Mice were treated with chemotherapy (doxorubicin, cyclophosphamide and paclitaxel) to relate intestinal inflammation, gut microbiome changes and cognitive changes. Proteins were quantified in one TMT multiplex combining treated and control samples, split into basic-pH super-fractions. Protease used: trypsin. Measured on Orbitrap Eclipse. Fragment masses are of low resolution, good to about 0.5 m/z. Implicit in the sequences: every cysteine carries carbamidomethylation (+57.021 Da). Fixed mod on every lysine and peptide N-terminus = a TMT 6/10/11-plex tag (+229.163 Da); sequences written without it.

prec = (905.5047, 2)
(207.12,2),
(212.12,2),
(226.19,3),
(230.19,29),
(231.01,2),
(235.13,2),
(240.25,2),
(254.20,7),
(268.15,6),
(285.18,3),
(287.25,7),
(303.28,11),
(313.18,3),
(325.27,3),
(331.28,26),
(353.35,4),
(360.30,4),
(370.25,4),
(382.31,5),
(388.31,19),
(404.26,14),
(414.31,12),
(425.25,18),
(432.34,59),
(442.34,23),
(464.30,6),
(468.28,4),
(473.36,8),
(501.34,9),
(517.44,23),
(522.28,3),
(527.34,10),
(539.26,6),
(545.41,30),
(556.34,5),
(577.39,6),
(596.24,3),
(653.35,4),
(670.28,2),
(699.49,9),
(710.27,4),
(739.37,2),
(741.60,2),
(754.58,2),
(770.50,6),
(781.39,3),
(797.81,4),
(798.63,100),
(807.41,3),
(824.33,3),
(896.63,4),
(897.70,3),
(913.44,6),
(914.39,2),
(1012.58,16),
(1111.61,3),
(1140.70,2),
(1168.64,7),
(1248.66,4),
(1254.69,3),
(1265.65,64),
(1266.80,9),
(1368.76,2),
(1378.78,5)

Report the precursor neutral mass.
1808.995 Da; that is (m/z − 1.00728) times 2.

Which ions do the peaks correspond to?
- y4, 442.34
- y5, 556.34
- y7, 741.60
- y9, 913.44
- y10, 1012.58
- y11, 1111.61
- y12, 1168.64
- y13, 1265.65
- y14, 1378.78
- b1, 331.28
- b2, 432.34
- b3, 545.41
- b5, 699.49
- b10, 1140.70
- b11, 1254.69
- b12, 1368.76
- y4-17, 425.25
- y5-17, 539.26
- y6-17, 653.35
- y13-17, 1248.66
- b2-18, 414.31
- b3-18, 527.34
- a1, 303.28
- a2, 404.26
- a3, 517.44
- a6, 770.50
- b6 or y8, 798.63
- y9 M+1, 914.39
- y13 M+1, 1266.80

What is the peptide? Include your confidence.
1. TTLPGVVDGANNPGIR [0.99]

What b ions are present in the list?
b1, b2, b3, b5, b10, b11 and b12.

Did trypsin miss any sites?
None.

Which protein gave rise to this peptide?
Acid sphingomyelinase-like phosphodiesterase 3b (Smpdl3b, P58242), residues 308 to 323.

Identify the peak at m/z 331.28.
The ion observed at m/z 331.28 is b1. It represents the first residue (T), charge 1+.